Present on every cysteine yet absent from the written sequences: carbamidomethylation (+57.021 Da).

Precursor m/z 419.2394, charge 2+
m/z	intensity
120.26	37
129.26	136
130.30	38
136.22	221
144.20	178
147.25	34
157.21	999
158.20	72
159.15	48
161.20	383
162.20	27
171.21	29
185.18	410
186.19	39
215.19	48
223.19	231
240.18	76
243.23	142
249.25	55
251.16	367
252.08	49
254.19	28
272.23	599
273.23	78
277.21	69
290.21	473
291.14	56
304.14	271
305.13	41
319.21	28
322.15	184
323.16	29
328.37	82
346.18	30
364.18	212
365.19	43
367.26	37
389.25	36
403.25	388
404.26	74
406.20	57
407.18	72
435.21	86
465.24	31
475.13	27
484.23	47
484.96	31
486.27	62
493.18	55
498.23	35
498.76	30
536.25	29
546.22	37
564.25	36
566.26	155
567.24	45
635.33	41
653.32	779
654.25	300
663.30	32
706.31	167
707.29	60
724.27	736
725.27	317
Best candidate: LASYLE(+14.02)K - 90%
Modifications: methylation on E6 | Molecular formula: C39H64N8O12 | Precursor mass error: -0.1 ppm | Share of listed intensity explained: 61% | Bond coverage: 6 of 6 | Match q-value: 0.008 | Precursor neutral mass: 836.464 Da
Matched peaks: 147.25 -> y(1), 290.21 -> y(2), 403.25 -> y(3), 566.26 -> y(4), 653.32 -> y(5), 724.27 -> y(6), 185.18 -> b(2), 272.23 -> b(3), 435.21 -> b(4), 635.33 -> y(5)-H2O, 706.31 -> y(6)-H2O, 254.19 -> b(3)-H2O, 157.21 -> a(2), 407.18 -> a(4), 136.22 -> immonium Y, 404.26 -> y(3) isotope, 567.24 -> y(4) isotope, 654.25 -> y(5) isotope, 725.27 -> y(6) isotope

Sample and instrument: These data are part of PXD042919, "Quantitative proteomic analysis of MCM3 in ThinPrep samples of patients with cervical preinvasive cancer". The sample is from Homo sapiens. Pilot clinical proteomics study testing whether proteins measured in residual ThinPrep cervical cytology samples (notably MCM3 and EVPL) can discriminate women with no lesion (NILM), ASC-US and low-grade lesion or worse (≥LSIL). These runs are the label-free DDA shotgun analyses of individual patient ThinPrep samples, measured in monthly batches on two Orbitrap instruments; targeted PRM was used for quantification. Recorded for this sample: material: cervical cytology cells (ThinPrep liquid-based sample); method: Orbitrap Fusion Lumos, DDA. Protease: trypsin. Low-resolution MS/MS; allow 0.5 m/z on fragment masses.